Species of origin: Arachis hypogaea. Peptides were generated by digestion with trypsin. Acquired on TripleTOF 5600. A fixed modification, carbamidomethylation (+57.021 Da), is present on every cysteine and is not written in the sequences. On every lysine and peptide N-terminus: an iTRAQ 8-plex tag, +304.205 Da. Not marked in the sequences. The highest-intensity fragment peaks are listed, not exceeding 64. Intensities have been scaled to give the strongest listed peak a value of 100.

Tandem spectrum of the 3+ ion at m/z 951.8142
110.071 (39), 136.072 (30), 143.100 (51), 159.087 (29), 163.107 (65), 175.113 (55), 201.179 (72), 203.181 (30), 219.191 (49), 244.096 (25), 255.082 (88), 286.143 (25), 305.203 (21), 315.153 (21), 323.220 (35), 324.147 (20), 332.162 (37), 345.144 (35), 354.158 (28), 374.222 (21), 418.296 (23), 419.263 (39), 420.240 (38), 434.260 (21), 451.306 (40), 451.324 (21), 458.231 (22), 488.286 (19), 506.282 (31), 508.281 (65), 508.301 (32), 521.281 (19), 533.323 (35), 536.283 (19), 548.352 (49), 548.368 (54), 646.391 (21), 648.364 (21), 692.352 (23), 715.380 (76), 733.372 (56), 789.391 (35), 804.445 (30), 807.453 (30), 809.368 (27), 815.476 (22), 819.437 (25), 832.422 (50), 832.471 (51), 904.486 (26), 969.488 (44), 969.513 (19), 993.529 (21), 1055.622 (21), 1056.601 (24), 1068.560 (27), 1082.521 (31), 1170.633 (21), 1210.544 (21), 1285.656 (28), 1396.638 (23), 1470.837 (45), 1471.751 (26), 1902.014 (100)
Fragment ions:
H immonium 110.07
b1 419.26
y6 715.38
b4 733.37
b6 969.51
y9 1055.62
b7 1068.56
y10 1170.63
y11 1285.66
Proposed sequence: NEGQVHVWQGEDDQLVPAMLQR (prob. 0.90)
Theoretical neutral mass: 2852.4182 Da | Share of listed intensity explained: 15% | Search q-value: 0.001 | Protein match: AB hydrolase-1 domain-containing protein (Ahy_B07g087042, A0A444YB73) | Species: Arachis hypogaea | Measured neutral mass: 2852.421 Da